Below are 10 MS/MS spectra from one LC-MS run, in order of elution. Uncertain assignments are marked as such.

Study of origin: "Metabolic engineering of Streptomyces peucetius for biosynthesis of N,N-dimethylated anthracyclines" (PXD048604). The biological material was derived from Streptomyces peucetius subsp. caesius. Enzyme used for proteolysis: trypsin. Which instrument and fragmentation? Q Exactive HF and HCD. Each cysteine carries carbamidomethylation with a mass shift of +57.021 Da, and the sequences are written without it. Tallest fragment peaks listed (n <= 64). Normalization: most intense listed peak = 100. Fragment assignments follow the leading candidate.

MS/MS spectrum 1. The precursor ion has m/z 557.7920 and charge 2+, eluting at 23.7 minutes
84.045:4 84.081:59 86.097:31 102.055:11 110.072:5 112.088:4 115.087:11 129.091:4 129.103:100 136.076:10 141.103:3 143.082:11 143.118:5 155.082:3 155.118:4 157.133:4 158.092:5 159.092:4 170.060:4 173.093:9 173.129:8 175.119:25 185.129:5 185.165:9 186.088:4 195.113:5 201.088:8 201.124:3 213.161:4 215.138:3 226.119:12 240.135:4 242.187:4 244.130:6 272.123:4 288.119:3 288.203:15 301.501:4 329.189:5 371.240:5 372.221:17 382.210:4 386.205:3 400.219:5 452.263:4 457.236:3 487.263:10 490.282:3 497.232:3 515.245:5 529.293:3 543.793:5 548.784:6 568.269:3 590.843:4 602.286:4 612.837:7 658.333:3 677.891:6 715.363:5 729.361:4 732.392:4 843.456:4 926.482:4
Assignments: nothing assigned
Suggested sequence: no confident match
Precursor neutral mass: 1113.569 Da

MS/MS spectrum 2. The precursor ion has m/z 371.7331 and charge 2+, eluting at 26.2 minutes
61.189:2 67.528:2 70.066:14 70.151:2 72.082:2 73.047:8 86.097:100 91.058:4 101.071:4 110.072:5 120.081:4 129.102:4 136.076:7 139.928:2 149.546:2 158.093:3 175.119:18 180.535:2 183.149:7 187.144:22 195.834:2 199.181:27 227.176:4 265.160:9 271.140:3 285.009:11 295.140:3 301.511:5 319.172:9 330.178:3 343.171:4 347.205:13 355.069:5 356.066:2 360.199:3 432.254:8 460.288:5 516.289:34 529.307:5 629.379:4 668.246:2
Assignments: 175.119 -> y1 +R | 360.199 -> y3 +NA | 516.289 -> y5 +GV | 629.379 -> y6 +I | 227.176 -> b2 +II | 158.093 -> y1-NH3 | 343.171 -> y3-NH3 | 199.181 -> a2 | 271.140 -> internal GVN | 72.082 -> immonium V | 86.097 -> immonium L/I
Suggested sequence: IIGVNAR, about even, 50%
Precursor neutral mass: 741.452 Da

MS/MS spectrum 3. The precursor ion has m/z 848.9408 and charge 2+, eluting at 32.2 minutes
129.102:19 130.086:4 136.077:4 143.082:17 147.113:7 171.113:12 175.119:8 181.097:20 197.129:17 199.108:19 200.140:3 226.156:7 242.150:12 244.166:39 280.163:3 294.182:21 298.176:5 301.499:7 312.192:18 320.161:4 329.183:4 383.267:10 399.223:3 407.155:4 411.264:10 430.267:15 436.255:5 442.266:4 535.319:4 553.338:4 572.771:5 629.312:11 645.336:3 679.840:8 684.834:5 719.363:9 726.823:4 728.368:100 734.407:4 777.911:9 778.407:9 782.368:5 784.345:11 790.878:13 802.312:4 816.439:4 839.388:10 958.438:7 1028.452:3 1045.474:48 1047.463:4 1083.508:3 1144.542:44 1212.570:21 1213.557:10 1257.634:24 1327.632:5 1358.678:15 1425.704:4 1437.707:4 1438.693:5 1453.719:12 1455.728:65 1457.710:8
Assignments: nothing assigned
Suggested sequence: no confident match
Precursor neutral mass: 1695.867 Da

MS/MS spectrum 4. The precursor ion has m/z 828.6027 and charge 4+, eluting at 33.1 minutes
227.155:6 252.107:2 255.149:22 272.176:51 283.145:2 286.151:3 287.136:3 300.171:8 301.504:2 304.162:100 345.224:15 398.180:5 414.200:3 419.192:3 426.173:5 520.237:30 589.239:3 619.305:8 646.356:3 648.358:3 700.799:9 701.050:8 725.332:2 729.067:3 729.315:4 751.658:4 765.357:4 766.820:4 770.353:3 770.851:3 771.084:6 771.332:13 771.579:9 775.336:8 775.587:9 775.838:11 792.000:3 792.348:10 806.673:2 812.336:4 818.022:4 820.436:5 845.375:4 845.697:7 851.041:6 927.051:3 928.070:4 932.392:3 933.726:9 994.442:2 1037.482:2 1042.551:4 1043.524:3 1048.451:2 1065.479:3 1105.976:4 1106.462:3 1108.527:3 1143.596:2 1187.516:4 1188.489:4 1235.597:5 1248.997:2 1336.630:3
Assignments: nothing assigned
Suggested sequence: unknown
Precursor neutral mass: 3310.382 Da

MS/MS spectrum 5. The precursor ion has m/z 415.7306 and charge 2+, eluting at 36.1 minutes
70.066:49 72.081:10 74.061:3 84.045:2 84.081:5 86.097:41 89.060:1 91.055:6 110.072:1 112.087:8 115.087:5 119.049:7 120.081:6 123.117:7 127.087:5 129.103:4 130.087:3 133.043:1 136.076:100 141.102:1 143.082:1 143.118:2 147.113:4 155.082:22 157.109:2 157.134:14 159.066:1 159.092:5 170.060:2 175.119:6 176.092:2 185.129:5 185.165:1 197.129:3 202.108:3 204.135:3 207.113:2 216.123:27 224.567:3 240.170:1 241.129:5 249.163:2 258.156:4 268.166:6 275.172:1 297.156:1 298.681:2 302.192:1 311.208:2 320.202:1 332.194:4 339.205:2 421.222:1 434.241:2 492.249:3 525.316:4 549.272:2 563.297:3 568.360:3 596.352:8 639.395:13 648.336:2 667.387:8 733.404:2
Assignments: nothing assigned
Suggested sequence: not identified
Precursor neutral mass: 829.447 Da

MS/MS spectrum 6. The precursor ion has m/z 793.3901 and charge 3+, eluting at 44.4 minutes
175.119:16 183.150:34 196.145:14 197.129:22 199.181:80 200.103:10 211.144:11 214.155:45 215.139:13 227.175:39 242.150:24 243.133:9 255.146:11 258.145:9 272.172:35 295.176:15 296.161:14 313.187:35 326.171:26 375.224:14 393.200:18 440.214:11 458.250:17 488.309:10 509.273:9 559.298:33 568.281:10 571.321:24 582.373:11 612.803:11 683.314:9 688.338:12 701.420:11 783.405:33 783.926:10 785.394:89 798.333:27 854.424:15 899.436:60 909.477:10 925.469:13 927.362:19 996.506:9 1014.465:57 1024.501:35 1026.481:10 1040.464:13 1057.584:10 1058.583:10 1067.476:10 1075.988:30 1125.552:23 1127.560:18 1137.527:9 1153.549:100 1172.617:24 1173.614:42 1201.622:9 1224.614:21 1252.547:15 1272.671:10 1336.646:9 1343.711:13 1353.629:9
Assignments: nothing assigned
Suggested sequence: not identified
Precursor neutral mass: 2377.148 Da

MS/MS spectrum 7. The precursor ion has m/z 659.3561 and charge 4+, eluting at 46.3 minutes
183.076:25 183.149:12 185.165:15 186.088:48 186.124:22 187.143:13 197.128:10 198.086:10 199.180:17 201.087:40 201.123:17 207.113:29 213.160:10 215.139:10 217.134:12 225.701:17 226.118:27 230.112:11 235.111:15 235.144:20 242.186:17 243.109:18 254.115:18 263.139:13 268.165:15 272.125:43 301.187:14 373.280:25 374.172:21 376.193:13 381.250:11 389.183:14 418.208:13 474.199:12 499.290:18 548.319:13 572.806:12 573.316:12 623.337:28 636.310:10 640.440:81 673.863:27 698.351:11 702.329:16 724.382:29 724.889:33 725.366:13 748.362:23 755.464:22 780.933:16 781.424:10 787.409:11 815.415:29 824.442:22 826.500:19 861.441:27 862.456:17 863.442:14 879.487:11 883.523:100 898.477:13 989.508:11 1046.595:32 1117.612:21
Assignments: nothing assigned
Suggested sequence: unidentified
Precursor neutral mass: 2633.395 Da

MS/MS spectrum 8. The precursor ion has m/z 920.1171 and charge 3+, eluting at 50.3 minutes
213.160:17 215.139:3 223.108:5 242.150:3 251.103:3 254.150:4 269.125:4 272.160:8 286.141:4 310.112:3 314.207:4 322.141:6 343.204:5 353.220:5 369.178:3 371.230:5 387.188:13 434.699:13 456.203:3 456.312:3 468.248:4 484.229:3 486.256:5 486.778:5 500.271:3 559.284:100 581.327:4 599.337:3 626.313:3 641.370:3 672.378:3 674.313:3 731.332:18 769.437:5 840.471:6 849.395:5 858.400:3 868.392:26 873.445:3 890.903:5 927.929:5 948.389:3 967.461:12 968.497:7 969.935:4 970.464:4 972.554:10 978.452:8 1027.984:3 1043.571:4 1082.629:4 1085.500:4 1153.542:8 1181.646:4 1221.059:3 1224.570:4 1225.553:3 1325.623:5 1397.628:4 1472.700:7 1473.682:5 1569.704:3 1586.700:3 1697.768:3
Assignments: nothing assigned
Suggested sequence: unassigned
Precursor neutral mass: 2757.329 Da

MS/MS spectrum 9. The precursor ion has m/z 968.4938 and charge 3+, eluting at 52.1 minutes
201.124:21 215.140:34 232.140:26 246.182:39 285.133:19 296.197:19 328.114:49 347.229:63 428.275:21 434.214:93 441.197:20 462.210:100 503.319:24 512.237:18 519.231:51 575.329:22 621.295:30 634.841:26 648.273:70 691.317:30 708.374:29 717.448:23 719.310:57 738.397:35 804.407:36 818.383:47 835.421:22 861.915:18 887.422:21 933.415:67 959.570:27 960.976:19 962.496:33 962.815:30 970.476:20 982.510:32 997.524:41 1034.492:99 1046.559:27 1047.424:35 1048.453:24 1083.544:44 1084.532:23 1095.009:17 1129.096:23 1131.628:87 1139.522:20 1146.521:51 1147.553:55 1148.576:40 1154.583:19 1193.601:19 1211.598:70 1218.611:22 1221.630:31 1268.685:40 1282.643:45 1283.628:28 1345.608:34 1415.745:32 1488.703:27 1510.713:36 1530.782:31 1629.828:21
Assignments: nothing assigned
Suggested sequence: no reliable match
Precursor neutral mass: 2902.460 Da
Some peaks fit a peptide that may have been co-isolated: ITPDDLAGATFTISNTGSR, charge 2, m/z 968.99; its peaks: 215.140 -> b2 | 621.295 -> y6 | 835.421 -> y8 | 1083.544 -> y10 | 1154.583 -> y11 | 1211.598 -> y12 | 1282.643 -> y13

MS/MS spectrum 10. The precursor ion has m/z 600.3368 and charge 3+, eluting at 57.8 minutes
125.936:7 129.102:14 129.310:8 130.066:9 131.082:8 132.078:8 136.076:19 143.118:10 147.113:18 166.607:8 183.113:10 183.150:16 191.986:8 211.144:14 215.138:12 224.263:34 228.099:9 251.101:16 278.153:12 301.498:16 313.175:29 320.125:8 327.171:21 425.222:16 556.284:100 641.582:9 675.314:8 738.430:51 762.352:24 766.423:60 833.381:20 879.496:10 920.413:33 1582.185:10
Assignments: nothing assigned
Suggested sequence: unassigned
Precursor neutral mass: 1797.989 Da
Some peaks fit a peptide that may have been co-isolated: DRGIGGPILSASSYFMK, charge 3, m/z 600.31; its peaks: 147.113 -> y1 | 278.153 -> y2 | 425.222 -> y3 | 556.284 -> b6 | 675.314 -> y5 | 762.352 -> y6 | 766.423 -> b8 | 833.381 -> y7 | 920.413 -> y8